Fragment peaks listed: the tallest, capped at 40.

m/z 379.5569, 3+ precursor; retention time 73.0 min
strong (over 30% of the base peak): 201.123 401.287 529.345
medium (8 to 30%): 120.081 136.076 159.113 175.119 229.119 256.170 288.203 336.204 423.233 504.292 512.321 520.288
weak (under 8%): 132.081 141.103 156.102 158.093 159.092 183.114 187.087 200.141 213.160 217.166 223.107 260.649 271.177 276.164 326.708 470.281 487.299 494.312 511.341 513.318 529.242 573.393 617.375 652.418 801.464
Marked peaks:
175.119: y1
276.164: y2
423.233: y3
520.288: y4
260.649: y4 2+
801.464: y7
336.204: b3
504.292: b5
617.375: b6
158.093: y1-NH3
120.081: immonium F
Putative IDs: {"VVHPALPFTR": "secure"}
Formula: C54H85N15O12; Calculated mass: 1135.6502 Da; Mass error: -1.2 ppm; Intensity explained: 21%; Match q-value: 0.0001; Taxon: Mus musculus

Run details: Organism(s): Mus musculus. The protease used was trypsin. Acquired on Orbitrap Exploris 480 with HCD.